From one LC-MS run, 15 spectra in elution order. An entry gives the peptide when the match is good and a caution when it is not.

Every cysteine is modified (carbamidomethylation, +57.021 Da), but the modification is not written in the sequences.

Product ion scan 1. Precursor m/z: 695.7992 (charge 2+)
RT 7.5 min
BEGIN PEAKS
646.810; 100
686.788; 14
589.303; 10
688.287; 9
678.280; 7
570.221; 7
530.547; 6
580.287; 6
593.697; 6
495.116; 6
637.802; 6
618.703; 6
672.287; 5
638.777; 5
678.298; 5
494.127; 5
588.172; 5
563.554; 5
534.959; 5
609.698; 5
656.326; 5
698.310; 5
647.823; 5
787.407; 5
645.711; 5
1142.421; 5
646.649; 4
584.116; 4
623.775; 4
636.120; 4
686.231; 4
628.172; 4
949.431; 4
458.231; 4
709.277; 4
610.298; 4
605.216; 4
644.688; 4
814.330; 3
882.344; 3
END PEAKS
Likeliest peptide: DSRVS[+79.9663]TSSQESK
ID confidence: very low, 15%
Other possibilities: DSRVSTSSQES[+79.9663]K (very low, 10%); DSRVSTSS[+79.9663]QESK (very low, 10%); DSRVSTS[+79.9663]SQESK (very low, 10%)
The peaks do not settle the modification site.
Peak assignments (best match):
BEGIN PEAKS
646.810; 100 = precursor-H3PO4++
686.788; 14 = precursor-H2O++
589.303; 10 = y11-H3PO4++
688.287; 9 = ?
678.280; 7 = ?
570.221; 7 = b10-H2O++
530.547; 6 = ?
580.287; 6 = ?
593.697; 6 = ?
495.116; 6 = ?
637.802; 6 = ?
618.703; 6 = ?
672.287; 5 = ?
638.777; 5 = ?
678.298; 5 = ?
494.127; 5 = ?
588.172; 5 = ?
563.554; 5 = ?
534.959; 5 = ?
609.698; 5 = ?
656.326; 5 = ?
698.310; 5 = ?
647.823; 5 = ?
787.407; 5 = ?
645.711; 5 = ?
1142.421; 5 = ?
646.649; 4 = ?
584.116; 4 = ?
623.775; 4 = ?
636.120; 4 = ?
686.231; 4 = ?
628.172; 4 = ?
949.431; 4 = ?
458.231; 4 = b4+
709.277; 4 = ?
610.298; 4 = ?
605.216; 4 = ?
644.688; 4 = ?
814.330; 3 = ?
882.344; 3 = b8-H2O+
END PEAKS

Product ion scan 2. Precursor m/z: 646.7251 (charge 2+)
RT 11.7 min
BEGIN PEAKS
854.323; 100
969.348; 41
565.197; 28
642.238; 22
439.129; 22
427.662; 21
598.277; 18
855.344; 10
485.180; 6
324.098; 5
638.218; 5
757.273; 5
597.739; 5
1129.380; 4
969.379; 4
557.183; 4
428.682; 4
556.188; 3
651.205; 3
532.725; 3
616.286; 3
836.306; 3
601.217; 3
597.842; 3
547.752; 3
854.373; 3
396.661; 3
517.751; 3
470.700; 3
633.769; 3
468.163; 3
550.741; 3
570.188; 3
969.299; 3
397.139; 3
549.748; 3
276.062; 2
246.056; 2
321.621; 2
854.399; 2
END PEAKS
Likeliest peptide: YCDPDSY[+79.9663]HR
ID confidence: high, 99%
Precursor error: +2.1 ppm
Organism: Homo sapiens
Peak assignments:
BEGIN PEAKS
854.323; 100 = y6+
969.348; 41 = y7+
565.197; 28 = y8++
642.238; 22 = y4+
439.129; 22 = b3+
427.662; 21 = y6++
598.277; 18 = ?
855.344; 10 = ?
485.180; 6 = y7++
324.098; 5 = b2+
638.218; 5 = precursor-NH3++
757.273; 5 = y5+
597.739; 5 = precursor-H3PO4++
1129.380; 4 = y8+
969.379; 4 = ?
557.183; 4 = ?
428.682; 4 = ?
556.188; 3 = y8-H2O++
651.205; 3 = b5+
532.725; 3 = ?
616.286; 3 = ?
836.306; 3 = y6-H2O+
601.217; 3 = ?
597.842; 3 = ?
547.752; 3 = ?
854.373; 3 = ?
396.661; 3 = ?
517.751; 3 = ?
470.700; 3 = ?
633.769; 3 = ?
468.163; 3 = ?
550.741; 3 = ?
570.188; 3 = ?
969.299; 3 = ?
397.139; 3 = ?
549.748; 3 = ?
276.062; 2 = ?
246.056; 2 = ?
321.621; 2 = y4++
854.399; 2 = ?
END PEAKS

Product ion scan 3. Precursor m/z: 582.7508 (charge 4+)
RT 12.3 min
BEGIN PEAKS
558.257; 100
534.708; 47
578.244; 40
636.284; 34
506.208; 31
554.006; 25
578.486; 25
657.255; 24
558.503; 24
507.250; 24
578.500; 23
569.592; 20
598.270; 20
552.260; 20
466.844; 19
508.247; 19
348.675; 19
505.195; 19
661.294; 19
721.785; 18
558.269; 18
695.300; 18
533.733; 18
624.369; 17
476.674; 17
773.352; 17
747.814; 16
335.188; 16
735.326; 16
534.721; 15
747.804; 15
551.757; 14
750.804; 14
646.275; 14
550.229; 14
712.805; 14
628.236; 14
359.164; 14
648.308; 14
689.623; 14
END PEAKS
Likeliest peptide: RQRGS[+79.9663]ETDTDSEIHESASDK
ID confidence: low, 45%
Other possibilities: RQRGSET[+79.9663]DTDSEIHESASDK (very low, 20%); RQRGSETDT[+79.9663]DSEIHESASDK (very low, 20%); RQRGSETDTDS[+79.9663]EIHESASDK (very low, 5%)
The peaks do not settle the modification site.
Organism: Homo sapiens
Peak assignments (best match):
BEGIN PEAKS
558.257; 100 = precursor-H3PO4++++
534.708; 47 = ?
578.244; 40 = precursor-H2O++++
636.284; 34 = y6+
506.208; 31 = ?
554.006; 25 = ?
578.486; 25 = precursor-NH3++++
657.255; 24 = b11++
558.503; 24 = precursor-H3PO4++++ isotope
507.250; 24 = y5+
578.500; 23 = precursor-H2O++++ isotope
569.592; 20 = ?
598.270; 20 = ?
552.260; 20 = y10++ isotope
466.844; 19 = ?
508.247; 19 = y9++
348.675; 19 = b6-H3PO4++
505.195; 19 = ?
661.294; 19 = ?
721.785; 18 = b12++
558.269; 18 = ?
695.300; 18 = ?
533.733; 18 = ?
624.369; 17 = ?
476.674; 17 = ?
773.352; 17 = y7+
747.814; 16 = ?
335.188; 16 = ?
735.326; 16 = ?
534.721; 15 = ?
747.804; 15 = ?
551.757; 14 = y10++
750.804; 14 = ?
646.275; 14 = ?
550.229; 14 = ?
712.805; 14 = ?
628.236; 14 = ?
359.164; 14 = ?
648.308; 14 = ?
689.623; 14 = b18+++
END PEAKS

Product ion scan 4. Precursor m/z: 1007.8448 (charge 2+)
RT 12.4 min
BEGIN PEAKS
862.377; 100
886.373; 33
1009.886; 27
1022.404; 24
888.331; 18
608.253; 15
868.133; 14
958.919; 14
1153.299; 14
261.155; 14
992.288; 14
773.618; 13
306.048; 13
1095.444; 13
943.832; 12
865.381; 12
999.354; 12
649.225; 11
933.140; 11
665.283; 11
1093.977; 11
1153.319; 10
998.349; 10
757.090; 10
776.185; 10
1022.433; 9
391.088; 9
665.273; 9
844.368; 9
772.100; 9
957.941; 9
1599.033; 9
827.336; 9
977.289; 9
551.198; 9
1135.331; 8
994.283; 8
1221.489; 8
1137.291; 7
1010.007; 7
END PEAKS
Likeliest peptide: ENCM[+15.9949]Y[+79.9663]QACPTQDCNK
ID confidence: fairly high, 90%
Precursor error: +1.2 ppm
Organism: Homo sapiens
Peak assignments:
BEGIN PEAKS
862.377; 100 = y7+
886.373; 33 = ?
1009.886; 27 = ?
1022.404; 24 = y8+
888.331; 18 = ?
608.253; 15 = ?
868.133; 14 = ?
958.919; 14 = ?
1153.299; 14 = ?
261.155; 14 = y2+
992.288; 14 = ?
773.618; 13 = ?
306.048; 13 = ?
1095.444; 13 = ?
943.832; 12 = ?
865.381; 12 = ?
999.354; 12 = ?
649.225; 11 = ?
933.140; 11 = ?
665.283; 11 = ?
1093.977; 11 = ?
1153.319; 10 = b8+
998.349; 10 = ?
757.090; 10 = ?
776.185; 10 = b5-H2O+
1022.433; 9 = ?
391.088; 9 = ?
665.273; 9 = ?
844.368; 9 = y7-H2O+
772.100; 9 = ?
957.941; 9 = ?
1599.033; 9 = ?
827.336; 9 = ?
977.289; 9 = ?
551.198; 9 = ?
1135.331; 8 = ?
994.283; 8 = ?
1221.489; 8 = y10+
1137.291; 7 = ?
1010.007; 7 = ?
END PEAKS

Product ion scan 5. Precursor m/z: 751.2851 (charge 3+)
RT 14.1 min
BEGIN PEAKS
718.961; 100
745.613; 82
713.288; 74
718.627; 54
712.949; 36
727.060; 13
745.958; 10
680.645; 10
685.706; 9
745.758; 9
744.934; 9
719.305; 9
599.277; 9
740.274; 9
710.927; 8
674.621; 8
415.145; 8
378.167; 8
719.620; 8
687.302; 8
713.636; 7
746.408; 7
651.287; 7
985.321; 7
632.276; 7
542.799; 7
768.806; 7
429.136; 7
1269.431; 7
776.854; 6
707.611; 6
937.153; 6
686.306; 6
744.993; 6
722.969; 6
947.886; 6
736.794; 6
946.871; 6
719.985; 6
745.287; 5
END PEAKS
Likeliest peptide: QRGS[+79.9663]ETDTDSEIHESAS[+79.9663]DK
ID confidence: very low, 10%
Other possibilities: QRGS[+79.9663]ETDTDSEIHES[+79.9663]ASDK (very low, 10%); QRGSET[+79.9663]DTDSEIHESAS[+79.9663]DK (very low, 5%); QRGSETDT[+79.9663]DSEIHESAS[+79.9663]DK (very low, 5%)
The peaks do not settle the modification site.
Peak assignments (best match):
BEGIN PEAKS
718.961; 100 = precursor-H3PO4+++ isotope
745.613; 82 = precursor-NH3+++
713.288; 74 = ?
718.627; 54 = precursor-H3PO4+++
712.949; 36 = ?
727.060; 13 = ?
745.958; 10 = ?
680.645; 10 = ?
685.706; 9 = ?
745.758; 9 = ?
744.934; 9 = ?
719.305; 9 = ?
599.277; 9 = ?
740.274; 9 = ?
710.927; 8 = ?
674.621; 8 = ?
415.145; 8 = ?
378.167; 8 = y7-H3PO4++
719.620; 8 = ?
687.302; 8 = ?
713.636; 7 = ?
746.408; 7 = ?
651.287; 7 = b12-H3PO4++
985.321; 7 = ?
632.276; 7 = ?
542.799; 7 = ?
768.806; 7 = b13++
429.136; 7 = y3+
1269.431; 7 = b11-NH3+
776.854; 6 = ?
707.611; 6 = ?
937.153; 6 = ?
686.306; 6 = ?
744.993; 6 = ?
722.969; 6 = ?
947.886; 6 = ?
736.794; 6 = ?
946.871; 6 = b17-H3PO4++
719.985; 6 = ?
745.287; 5 = precursor-H2O+++
END PEAKS

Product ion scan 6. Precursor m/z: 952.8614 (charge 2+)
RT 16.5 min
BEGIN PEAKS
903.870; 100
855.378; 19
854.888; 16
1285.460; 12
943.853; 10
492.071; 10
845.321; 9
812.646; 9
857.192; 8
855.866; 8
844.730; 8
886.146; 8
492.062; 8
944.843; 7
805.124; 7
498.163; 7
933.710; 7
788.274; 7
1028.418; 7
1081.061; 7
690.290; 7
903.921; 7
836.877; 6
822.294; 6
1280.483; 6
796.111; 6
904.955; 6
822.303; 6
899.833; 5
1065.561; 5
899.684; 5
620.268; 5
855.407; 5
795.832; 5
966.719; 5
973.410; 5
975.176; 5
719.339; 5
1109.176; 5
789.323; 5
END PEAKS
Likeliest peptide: SELS[+79.9663]QS[+79.9663]QHEVNEDSR
ID confidence: medium, 80%
Other possibilities: S[+79.9663]ELSQS[+79.9663]QHEVNEDSR (very low, 15%)
The peaks do not settle the modification site.
Organism: Homo sapiens
Peak assignments (best match):
BEGIN PEAKS
903.870; 100 = precursor-H3PO4++
855.378; 19 = ?
854.888; 16 = ?
1285.460; 12 = b10+
943.853; 10 = precursor-H2O++
492.071; 10 = ?
845.321; 9 = ?
812.646; 9 = ?
857.192; 8 = ?
855.866; 8 = ?
844.730; 8 = ?
886.146; 8 = ?
492.062; 8 = ?
944.843; 7 = ?
805.124; 7 = ?
498.163; 7 = ?
933.710; 7 = ?
788.274; 7 = y12++
1028.418; 7 = ?
1081.061; 7 = ?
690.290; 7 = ?
903.921; 7 = ?
836.877; 6 = ?
822.294; 6 = b13++
1280.483; 6 = y10+
796.111; 6 = ?
904.955; 6 = ?
822.303; 6 = b7-H3PO4+
899.833; 5 = ?
1065.561; 5 = ?
899.684; 5 = ?
620.268; 5 = y5+
855.407; 5 = ?
795.832; 5 = y13-H3PO4++
966.719; 5 = ?
973.410; 5 = ?
975.176; 5 = ?
719.339; 5 = y6+
1109.176; 5 = ?
789.323; 5 = ?
END PEAKS

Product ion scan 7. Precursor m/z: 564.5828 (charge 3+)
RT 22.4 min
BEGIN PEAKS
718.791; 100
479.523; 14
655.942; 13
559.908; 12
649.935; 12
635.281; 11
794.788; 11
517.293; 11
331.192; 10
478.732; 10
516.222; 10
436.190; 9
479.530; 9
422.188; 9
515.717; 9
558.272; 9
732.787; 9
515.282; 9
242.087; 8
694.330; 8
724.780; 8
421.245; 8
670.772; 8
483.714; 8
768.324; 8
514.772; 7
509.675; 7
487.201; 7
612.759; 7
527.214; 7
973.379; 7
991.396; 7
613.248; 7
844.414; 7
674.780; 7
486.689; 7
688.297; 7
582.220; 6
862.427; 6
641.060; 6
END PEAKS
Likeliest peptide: GVVPDNHPY[+79.9663]CVGAAR
ID confidence: fairly high, 90%
Precursor error: -1.3 ppm
Organism: Homo sapiens
Peak assignments:
BEGIN PEAKS
718.791; 100 = y12++
479.523; 14 = ?
655.942; 13 = ?
559.908; 12 = ?
649.935; 12 = ?
635.281; 11 = ?
794.788; 11 = ?
517.293; 11 = ?
331.192; 10 = ?
478.732; 10 = ?
516.222; 10 = ?
436.190; 9 = ?
479.530; 9 = y12+++
422.188; 9 = ?
515.717; 9 = ?
558.272; 9 = ?
732.787; 9 = ?
515.282; 9 = ?
242.087; 8 = ?
694.330; 8 = ?
724.780; 8 = ?
421.245; 8 = ?
670.772; 8 = ?
483.714; 8 = ?
768.324; 8 = y13++
514.772; 7 = ?
509.675; 7 = ?
487.201; 7 = y8++
612.759; 7 = ?
527.214; 7 = ?
973.379; 7 = ?
991.396; 7 = ?
613.248; 7 = ?
844.414; 7 = ?
674.780; 7 = ?
486.689; 7 = ?
688.297; 7 = ?
582.220; 6 = ?
862.427; 6 = ?
641.060; 6 = ?
END PEAKS

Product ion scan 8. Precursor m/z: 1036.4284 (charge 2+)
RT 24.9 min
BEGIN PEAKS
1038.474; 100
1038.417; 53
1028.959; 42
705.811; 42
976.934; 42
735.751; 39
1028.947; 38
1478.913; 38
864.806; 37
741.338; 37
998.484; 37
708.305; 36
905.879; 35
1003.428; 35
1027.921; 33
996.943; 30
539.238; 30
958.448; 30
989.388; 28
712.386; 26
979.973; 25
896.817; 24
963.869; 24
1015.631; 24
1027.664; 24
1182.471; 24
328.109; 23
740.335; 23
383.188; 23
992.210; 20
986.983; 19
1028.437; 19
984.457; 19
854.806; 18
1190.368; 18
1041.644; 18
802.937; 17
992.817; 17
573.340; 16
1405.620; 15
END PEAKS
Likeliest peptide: AMHQAQTMEGCSS[+79.9663]PMVVK
ID confidence: low, 40%
Other possibilities: AMHQAQTMEGCS[+79.9663]SPMVVK (very low, 15%)
The peaks do not settle the modification site.
Peak assignments (best match):
BEGIN PEAKS
1038.474; 100 = ?
1038.417; 53 = ?
1028.959; 42 = ?
705.811; 42 = ?
976.934; 42 = ?
735.751; 39 = ?
1028.947; 38 = ?
1478.913; 38 = ?
864.806; 37 = ?
741.338; 37 = ?
998.484; 37 = ?
708.305; 36 = ?
905.879; 35 = ?
1003.428; 35 = ?
1027.921; 33 = precursor-NH3++
996.943; 30 = ?
539.238; 30 = b5+
958.448; 30 = ?
989.388; 28 = ?
712.386; 26 = ?
979.973; 25 = ?
896.817; 24 = ?
963.869; 24 = ?
1015.631; 24 = ?
1027.664; 24 = ?
1182.471; 24 = ?
328.109; 23 = ?
740.335; 23 = y6+
383.188; 23 = ?
992.210; 20 = ?
986.983; 19 = ?
1028.437; 19 = b9+
984.457; 19 = ?
854.806; 18 = ?
1190.368; 18 = ?
1041.644; 18 = ?
802.937; 17 = ?
992.817; 17 = ?
573.340; 16 = y5+
1405.620; 15 = ?
END PEAKS

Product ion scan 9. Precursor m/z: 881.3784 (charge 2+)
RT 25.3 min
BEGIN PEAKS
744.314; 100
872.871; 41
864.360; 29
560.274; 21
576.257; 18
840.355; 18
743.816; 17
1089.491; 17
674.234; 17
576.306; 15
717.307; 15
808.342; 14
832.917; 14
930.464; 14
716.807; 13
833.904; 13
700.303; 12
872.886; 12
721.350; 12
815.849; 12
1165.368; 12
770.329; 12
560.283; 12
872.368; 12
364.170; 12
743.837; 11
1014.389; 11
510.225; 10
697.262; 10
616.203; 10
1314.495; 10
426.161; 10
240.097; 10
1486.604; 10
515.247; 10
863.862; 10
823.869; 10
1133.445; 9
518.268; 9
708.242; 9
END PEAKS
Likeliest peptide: FQSPY[+79.9663]EEQLEQQR
ID confidence: fairly high, 85%
Precursor error: +0.9 ppm
Organism: Homo sapiens
Peak assignments:
BEGIN PEAKS
744.314; 100 = ?
872.871; 41 = precursor-NH3++
864.360; 29 = ?
560.274; 21 = y4+
576.257; 18 = ?
840.355; 18 = ?
743.816; 17 = y11++
1089.491; 17 = ?
674.234; 17 = ?
576.306; 15 = ?
717.307; 15 = ?
808.342; 14 = ?
832.917; 14 = ?
930.464; 14 = y7+
716.807; 13 = ?
833.904; 13 = ?
700.303; 12 = y10++
872.886; 12 = ?
721.350; 12 = ?
815.849; 12 = ?
1165.368; 12 = ?
770.329; 12 = ?
560.283; 12 = ?
872.368; 12 = precursor-H2O++
364.170; 12 = ?
743.837; 11 = ?
1014.389; 11 = ?
510.225; 10 = ?
697.262; 10 = ?
616.203; 10 = ?
1314.495; 10 = b10-NH3+
426.161; 10 = ?
240.097; 10 = ?
1486.604; 10 = y11+
515.247; 10 = ?
863.862; 10 = ?
823.869; 10 = ?
1133.445; 9 = ?
518.268; 9 = ?
708.242; 9 = ?
END PEAKS

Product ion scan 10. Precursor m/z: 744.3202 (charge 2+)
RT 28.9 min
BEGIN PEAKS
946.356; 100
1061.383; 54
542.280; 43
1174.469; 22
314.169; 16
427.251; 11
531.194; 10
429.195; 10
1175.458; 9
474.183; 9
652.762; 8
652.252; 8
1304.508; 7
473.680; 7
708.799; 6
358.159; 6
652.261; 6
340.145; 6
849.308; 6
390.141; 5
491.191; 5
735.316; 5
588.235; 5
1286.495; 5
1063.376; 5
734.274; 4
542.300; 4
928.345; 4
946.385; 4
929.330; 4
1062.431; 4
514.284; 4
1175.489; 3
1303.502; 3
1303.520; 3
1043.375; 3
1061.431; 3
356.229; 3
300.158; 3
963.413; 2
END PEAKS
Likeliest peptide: ALELDPDNETY[+79.9663]K
ID confidence: high, 99%
Precursor error: +2.0 ppm
Organism: Homo sapiens
Peak assignments:
BEGIN PEAKS
946.356; 100 = y7+
1061.383; 54 = y8+
542.280; 43 = b5+
1174.469; 22 = y9+
314.169; 16 = b3+
427.251; 11 = b4+
531.194; 10 = y8++
429.195; 10 = ?
1175.458; 9 = ?
474.183; 9 = ?
652.762; 8 = y10++ isotope
652.252; 8 = ?
1304.508; 7 = ?
473.680; 7 = y7++
708.799; 6 = y11++
358.159; 6 = int. ELD
652.261; 6 = y10++
340.145; 6 = ?
849.308; 6 = y6+
390.141; 5 = y2+
491.191; 5 = y3+
735.316; 5 = precursor-H2O++
588.235; 5 = ?
1286.495; 5 = y10-NH3+
1063.376; 5 = ?
734.274; 4 = y5+
542.300; 4 = ?
928.345; 4 = y7-H2O+
946.385; 4 = ?
929.330; 4 = y7-NH3+
1062.431; 4 = ?
514.284; 4 = a5+
1175.489; 3 = ?
1303.502; 3 = y10+
1303.520; 3 = ?
1043.375; 3 = y8-H2O+
1061.431; 3 = ?
356.229; 3 = ?
300.158; 3 = ?
963.413; 2 = ?
END PEAKS

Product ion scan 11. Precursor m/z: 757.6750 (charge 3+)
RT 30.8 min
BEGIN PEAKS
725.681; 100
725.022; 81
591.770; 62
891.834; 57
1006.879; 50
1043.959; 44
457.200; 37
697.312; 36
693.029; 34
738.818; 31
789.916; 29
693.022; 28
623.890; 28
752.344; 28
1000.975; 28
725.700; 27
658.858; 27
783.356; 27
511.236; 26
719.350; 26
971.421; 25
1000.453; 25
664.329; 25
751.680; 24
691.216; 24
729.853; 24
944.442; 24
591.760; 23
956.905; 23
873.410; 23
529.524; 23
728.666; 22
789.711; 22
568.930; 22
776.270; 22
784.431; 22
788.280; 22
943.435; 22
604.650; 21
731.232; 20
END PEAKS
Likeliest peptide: SPSGGAAGPLLT[+79.9663]PSQS[+79.9663]LDGSRR
ID confidence: very low, 30%
Other possibilities: SPSGGAAGPLLT[+79.9663]PSQSLDGS[+79.9663]RR (very low, 30%); SPSGGAAGPLLT[+79.9663]PS[+79.9663]QSLDGSRR (very low, 25%)
The peaks do not settle the modification site.
Organism: Homo sapiens
Peak assignments (best match):
BEGIN PEAKS
725.681; 100 = ?
725.022; 81 = precursor-H3PO4+++
591.770; 62 = y10++
891.834; 57 = ?
1006.879; 50 = ?
1043.959; 44 = y20++
457.200; 37 = b6+
697.312; 36 = ?
693.029; 34 = ?
738.818; 31 = y12++
789.916; 29 = ?
693.022; 28 = ?
623.890; 28 = ?
752.344; 28 = ?
1000.975; 28 = ?
725.700; 27 = ?
658.858; 27 = ?
783.356; 27 = ?
511.236; 26 = ?
719.350; 26 = ?
971.421; 25 = ?
1000.453; 25 = y19++
664.329; 25 = ?
751.680; 24 = precursor-H2O+++
691.216; 24 = ?
729.853; 24 = ?
944.442; 24 = ?
591.760; 23 = ?
956.905; 23 = ?
873.410; 23 = ?
529.524; 23 = ?
728.666; 22 = y21+++
789.711; 22 = ?
568.930; 22 = ?
776.270; 22 = ?
784.431; 22 = ?
788.280; 22 = ?
943.435; 22 = y17++
604.650; 21 = ?
731.232; 20 = ?
END PEAKS

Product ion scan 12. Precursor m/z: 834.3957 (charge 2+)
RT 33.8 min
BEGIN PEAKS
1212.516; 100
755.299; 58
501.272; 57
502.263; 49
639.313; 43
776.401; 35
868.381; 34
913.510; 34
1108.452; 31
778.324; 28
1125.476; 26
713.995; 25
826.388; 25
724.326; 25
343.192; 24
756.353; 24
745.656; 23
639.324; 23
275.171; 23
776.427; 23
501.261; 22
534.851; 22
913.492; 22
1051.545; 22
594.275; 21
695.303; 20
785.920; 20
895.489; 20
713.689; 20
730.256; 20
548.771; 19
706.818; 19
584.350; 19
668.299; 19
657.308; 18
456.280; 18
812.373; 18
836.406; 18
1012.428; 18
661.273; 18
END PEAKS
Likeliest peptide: GVVSLSQELSS[+79.9663]PEQK
ID confidence: fairly high, 90%
Other possibilities: GVVSLSQELS[+79.9663]SPEQK (very low, 5%)
The peaks do not settle the modification site.
Precursor error: -2.8 ppm
Organism: Homo sapiens
Peak assignments (best match):
BEGIN PEAKS
1212.516; 100 = y10+
755.299; 58 = y6+
501.272; 57 = y4+
502.263; 49 = ?
639.313; 43 = ?
776.401; 35 = ?
868.381; 34 = y7+
913.510; 34 = ?
1108.452; 31 = y9-NH3+
778.324; 28 = ?
1125.476; 26 = y9+
713.995; 25 = ?
826.388; 25 = ?
724.326; 25 = ?
343.192; 24 = b4+
756.353; 24 = y13++
745.656; 23 = ?
639.324; 23 = ?
275.171; 23 = y2+
776.427; 23 = ?
501.261; 22 = ?
534.851; 22 = ?
913.492; 22 = b9+
1051.545; 22 = ?
594.275; 21 = ?
695.303; 20 = ?
785.920; 20 = ?
895.489; 20 = b9-H2O+
713.689; 20 = ?
730.256; 20 = ?
548.771; 19 = ?
706.818; 19 = y12++
584.350; 19 = ?
668.299; 19 = ?
657.308; 18 = ?
456.280; 18 = b5+
812.373; 18 = ?
836.406; 18 = ?
1012.428; 18 = ?
661.273; 18 = ?
END PEAKS

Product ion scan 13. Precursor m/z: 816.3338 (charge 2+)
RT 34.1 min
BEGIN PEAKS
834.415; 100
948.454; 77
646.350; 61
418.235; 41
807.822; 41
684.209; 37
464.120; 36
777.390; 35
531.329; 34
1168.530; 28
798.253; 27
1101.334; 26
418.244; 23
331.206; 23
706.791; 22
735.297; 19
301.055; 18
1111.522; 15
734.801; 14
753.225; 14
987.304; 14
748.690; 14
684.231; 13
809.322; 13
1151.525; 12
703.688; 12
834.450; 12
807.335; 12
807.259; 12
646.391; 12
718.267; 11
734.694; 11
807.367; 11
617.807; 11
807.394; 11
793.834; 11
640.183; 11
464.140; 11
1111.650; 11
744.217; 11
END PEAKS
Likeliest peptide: Y[+79.9663]GYGYNGMDLSVGR
ID confidence: medium, 75%
Other possibilities: YGY[+79.9663]GYNGMDLSVGR (very low, 25%)
The peaks do not settle the modification site.
Organism: Homo sapiens
Peak assignments (best match):
BEGIN PEAKS
834.415; 100 = y8+
948.454; 77 = y9+
646.350; 61 = y6+
418.235; 41 = ?
807.822; 41 = precursor-NH3++
684.209; 37 = b5+
464.120; 36 = b3+
777.390; 35 = y7+
531.329; 34 = y5+
1168.530; 28 = y11+
798.253; 27 = b6+
1101.334; 26 = b9+
418.244; 23 = y4+
331.206; 23 = y3+
706.791; 22 = ?
735.297; 19 = ?
301.055; 18 = b2+
1111.522; 15 = y10+
734.801; 14 = ?
753.225; 14 = ?
987.304; 14 = ?
748.690; 14 = ?
684.231; 13 = ?
809.322; 13 = ?
1151.525; 12 = y11-NH3+
703.688; 12 = ?
834.450; 12 = ?
807.335; 12 = precursor-H2O++
807.259; 12 = ?
646.391; 12 = ?
718.267; 11 = ?
734.694; 11 = ?
807.367; 11 = ?
617.807; 11 = ?
807.394; 11 = ?
793.834; 11 = ?
640.183; 11 = ?
464.140; 11 = ?
1111.650; 11 = ?
744.217; 11 = ?
END PEAKS

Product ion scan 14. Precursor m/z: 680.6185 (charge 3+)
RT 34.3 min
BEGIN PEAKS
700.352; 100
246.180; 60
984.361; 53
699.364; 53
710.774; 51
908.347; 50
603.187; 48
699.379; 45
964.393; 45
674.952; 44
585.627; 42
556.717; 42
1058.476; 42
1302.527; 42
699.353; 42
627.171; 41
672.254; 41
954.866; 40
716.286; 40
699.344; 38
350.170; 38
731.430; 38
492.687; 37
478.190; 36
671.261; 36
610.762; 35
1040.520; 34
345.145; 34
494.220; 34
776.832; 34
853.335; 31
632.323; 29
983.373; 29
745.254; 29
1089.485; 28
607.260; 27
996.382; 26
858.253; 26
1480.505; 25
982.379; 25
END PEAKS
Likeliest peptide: IIY[+79.9663]HMDEEETPY[+79.9663]LVK
ID confidence: fairly high, 90%
Precursor error: -3.1 ppm
Peak assignments:
BEGIN PEAKS
700.352; 100 = ?
246.180; 60 = y2+
984.361; 53 = ?
699.364; 53 = ?
710.774; 51 = b11-H2O++
908.347; 50 = ?
603.187; 48 = ?
699.379; 45 = ?
964.393; 45 = ?
674.952; 44 = precursor-NH3+++
585.627; 42 = ?
556.717; 42 = ?
1058.476; 42 = y8+
1302.527; 42 = y10+
699.353; 42 = ?
627.171; 41 = ?
672.254; 41 = ?
954.866; 40 = y14-H2O++
716.286; 40 = ?
699.344; 38 = y5+
350.170; 38 = ?
731.430; 38 = ?
492.687; 37 = ?
478.190; 36 = ?
671.261; 36 = b10++
610.762; 35 = ?
1040.520; 34 = ?
345.145; 34 = ?
494.220; 34 = ?
776.832; 34 = y12-H2O++
853.335; 31 = b6+
632.323; 29 = ?
983.373; 29 = ?
745.254; 29 = ?
1089.485; 28 = ?
607.260; 27 = b4+
996.382; 26 = ?
858.253; 26 = ?
1480.505; 25 = ?
982.379; 25 = b7+
END PEAKS

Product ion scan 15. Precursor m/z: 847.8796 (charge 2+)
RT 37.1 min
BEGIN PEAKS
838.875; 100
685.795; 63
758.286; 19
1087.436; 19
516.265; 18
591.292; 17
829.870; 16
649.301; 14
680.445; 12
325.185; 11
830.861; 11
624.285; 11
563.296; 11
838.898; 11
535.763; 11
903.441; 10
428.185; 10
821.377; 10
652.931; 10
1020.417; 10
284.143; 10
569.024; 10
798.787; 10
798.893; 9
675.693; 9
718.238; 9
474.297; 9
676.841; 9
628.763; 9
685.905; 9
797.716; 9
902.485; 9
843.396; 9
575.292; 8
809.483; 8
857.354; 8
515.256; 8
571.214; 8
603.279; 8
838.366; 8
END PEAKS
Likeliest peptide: QPVPWETVY[+79.9663]PGADR
ID confidence: fairly high, 90%
Precursor error: -3.2 ppm
Organism: Homo sapiens
Peak assignments:
BEGIN PEAKS
838.875; 100 = precursor-H2O++
685.795; 63 = y11++
758.286; 19 = y6+
1087.436; 19 = y9+
516.265; 18 = ?
591.292; 17 = b5-NH3+
829.870; 16 = ?
649.301; 14 = ?
680.445; 12 = ?
325.185; 11 = b3+
830.861; 11 = ?
624.285; 11 = ?
563.296; 11 = ?
838.898; 11 = ?
535.763; 11 = ?
903.441; 10 = ?
428.185; 10 = ?
821.377; 10 = b7-NH3+
652.931; 10 = ?
1020.417; 10 = ?
284.143; 10 = ?
569.024; 10 = ?
798.787; 10 = ?
798.893; 9 = precursor-H3PO4++
675.693; 9 = ?
718.238; 9 = ?
474.297; 9 = ?
676.841; 9 = ?
628.763; 9 = ?
685.905; 9 = ?
797.716; 9 = ?
902.485; 9 = ?
843.396; 9 = ?
575.292; 8 = ?
809.483; 8 = ?
857.354; 8 = y7+
515.256; 8 = y5+
571.214; 8 = ?
603.279; 8 = ?
838.366; 8 = ?
END PEAKS

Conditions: The origin of the sample is Homo sapiens. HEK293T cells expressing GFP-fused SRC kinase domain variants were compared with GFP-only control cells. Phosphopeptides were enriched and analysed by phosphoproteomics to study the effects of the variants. Digestion: trypsin.